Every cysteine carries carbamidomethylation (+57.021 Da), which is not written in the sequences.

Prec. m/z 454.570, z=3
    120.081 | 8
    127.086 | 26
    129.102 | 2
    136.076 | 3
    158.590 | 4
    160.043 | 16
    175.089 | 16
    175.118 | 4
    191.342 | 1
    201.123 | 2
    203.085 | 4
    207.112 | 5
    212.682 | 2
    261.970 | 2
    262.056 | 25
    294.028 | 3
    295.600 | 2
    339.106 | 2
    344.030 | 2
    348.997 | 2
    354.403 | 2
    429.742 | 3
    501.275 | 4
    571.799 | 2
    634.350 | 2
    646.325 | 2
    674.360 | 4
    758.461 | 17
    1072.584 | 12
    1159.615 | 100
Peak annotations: 175.12 (y1 +R); 758.46 (y6); 501.28 (y8 2+ +QD); 1072.58 (y9 +A); 1159.62 (y10 +S); 203.09 (b2 +AM); 571.80 (y10-NH3 2+); 175.09 (a2)
Best match: AMSAQDLLNSRR (0.90)
Elemental formula: C54H96N20O19S
Order not fixed by the main ion series: A1-M2, Q5-D6, L7-R11

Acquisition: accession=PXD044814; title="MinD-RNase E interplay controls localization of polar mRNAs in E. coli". Sample: Escherichia coli. Minicells purified and lysed; anti-GFP pull-down of MS2-GFP-bound mRNA-protein complexes; on-bead trypsin digestion, C18 stage tips; nano-UPLC (Easy-nLC1000) 240-min gradient on Q Exactive Plus, HCD; MaxQuant/Perseus analysis. Sample details: strain: chi1488 (minicell-producing); material: minicells (cell poles); extract: anti-GFP pull-down of MS2-GFP-bound RNA, on-bead tryptic digest. The protein sample was treated with trypsin for digestion. The measurements were made on Q Exactive Plus. Where isotope peaks gave a fragment's charge, it was converted to its singly charged m/z.